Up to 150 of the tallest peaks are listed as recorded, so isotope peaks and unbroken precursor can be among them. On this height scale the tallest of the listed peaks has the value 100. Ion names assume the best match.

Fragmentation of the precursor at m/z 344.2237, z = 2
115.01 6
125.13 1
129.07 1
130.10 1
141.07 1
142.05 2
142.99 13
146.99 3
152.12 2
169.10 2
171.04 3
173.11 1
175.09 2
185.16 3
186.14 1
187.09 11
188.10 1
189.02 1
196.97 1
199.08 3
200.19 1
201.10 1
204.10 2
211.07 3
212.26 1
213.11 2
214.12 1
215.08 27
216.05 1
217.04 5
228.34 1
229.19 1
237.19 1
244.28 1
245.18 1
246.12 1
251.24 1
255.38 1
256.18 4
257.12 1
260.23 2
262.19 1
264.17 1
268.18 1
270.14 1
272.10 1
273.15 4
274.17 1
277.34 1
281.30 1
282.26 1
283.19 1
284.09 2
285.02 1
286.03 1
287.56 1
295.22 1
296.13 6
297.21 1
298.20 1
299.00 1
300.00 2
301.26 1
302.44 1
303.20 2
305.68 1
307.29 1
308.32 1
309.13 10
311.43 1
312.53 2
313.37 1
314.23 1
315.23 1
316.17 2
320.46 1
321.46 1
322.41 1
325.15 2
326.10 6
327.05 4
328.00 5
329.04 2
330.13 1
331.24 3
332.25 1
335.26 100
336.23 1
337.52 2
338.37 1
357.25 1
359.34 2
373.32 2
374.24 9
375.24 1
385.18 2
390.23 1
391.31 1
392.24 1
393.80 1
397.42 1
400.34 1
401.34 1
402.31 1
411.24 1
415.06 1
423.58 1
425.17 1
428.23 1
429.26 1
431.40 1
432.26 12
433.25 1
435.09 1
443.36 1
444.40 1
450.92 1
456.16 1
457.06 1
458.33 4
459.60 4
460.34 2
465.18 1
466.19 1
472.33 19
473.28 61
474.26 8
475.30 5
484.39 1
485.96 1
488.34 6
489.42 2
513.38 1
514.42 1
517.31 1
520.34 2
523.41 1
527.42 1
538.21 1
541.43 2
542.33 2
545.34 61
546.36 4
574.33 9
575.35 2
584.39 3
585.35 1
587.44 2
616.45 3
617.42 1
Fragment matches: 115.01 = a2, 142.99 = b2, 146.99 = y1, 256.18 = b3, 309.13 = y6 2+, 331.24 = y3, 335.26 = parent-H2O 2+, 432.26 = y4, 433.25 = y4 13C, 545.34 = y5, 546.36 = y5 13C, 616.45 = y6, 617.42 = y6 13C
Top hit: AALTALK - 0.95
PTMs: none | Molecular formula: C31H58N8O9 | Theoretical neutral mass: 686.4327 Da | Mass error: +0.2 ppm | Neutral mass: 686.433 Da | Order taken from the database: A5-L6

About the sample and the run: The sample: run type: fraction series; organism: Methanosaeta and Candidatus Velamenicoccus archaeovorus (enrichment culture); material: cells; medium: methanogenic medium with limonene as carbon source; extract: 10 000 S pellet (10kS cells); fraction: gel slice 02. The sample was digested using trypsin. Acquisition: CID on LTQ Orbitrap Velos. Fragment tolerance: 0.5 m/z.